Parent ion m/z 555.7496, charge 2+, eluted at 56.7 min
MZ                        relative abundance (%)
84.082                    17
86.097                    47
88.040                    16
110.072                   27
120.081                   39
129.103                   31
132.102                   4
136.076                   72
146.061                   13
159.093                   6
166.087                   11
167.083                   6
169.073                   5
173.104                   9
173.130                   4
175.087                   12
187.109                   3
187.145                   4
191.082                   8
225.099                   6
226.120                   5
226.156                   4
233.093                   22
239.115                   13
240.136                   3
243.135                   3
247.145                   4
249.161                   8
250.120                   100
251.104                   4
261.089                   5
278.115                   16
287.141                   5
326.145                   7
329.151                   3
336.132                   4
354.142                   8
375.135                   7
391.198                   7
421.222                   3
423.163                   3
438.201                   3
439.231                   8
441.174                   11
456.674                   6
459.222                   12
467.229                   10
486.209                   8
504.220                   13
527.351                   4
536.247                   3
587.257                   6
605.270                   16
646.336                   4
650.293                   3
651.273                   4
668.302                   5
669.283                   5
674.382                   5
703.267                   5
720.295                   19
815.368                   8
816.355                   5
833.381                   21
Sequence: NYLDTHSNF, 0.99
PTMs: none | Monoisotopic mass: 1109.4778 Da | Mass error: +6.2 ppm | Intensity explained: 66% | Bond coverage: 5 of 8 | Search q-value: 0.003 | Protein match: Outer dynein arm-docking complex subunit 4 (ODAD4, Q96NG3)
Annotation: 86.10 [imm. L/I] | 88.04 [imm. D] | 110.07 [imm. H] | 120.08 [imm. F] | 136.08 [imm. Y] | 166.09 [y1] | 225.10 [internal HS] | 239.12 [internal TH] | 250.12 [a2] | 261.09 [b2-NH3] | 278.12 [b2] | 326.15 [internal THS] | 336.13 [internal DTH-H2O] | 354.14 [internal DTH] | 391.20 [b3] | 441.17 [internal DTHS] | 467.23 [internal LDTH] | 486.21 [y4-H2O] | 504.22 [y4] | 587.26 [y5-H2O] | 605.27 [y5] | 703.27 [y6-NH3] | 720.30 [y6] | 815.37 [y7-H2O] | 816.36 [y7-NH3] | 833.38 [y7]

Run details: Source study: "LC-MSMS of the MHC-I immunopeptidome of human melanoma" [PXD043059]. Sample organism: Homo sapiens. Conditions of this sample: extract: MHC class I immunoprecipitated peptides. Protease digestion: not performed. Analysis was carried out on orbitrap.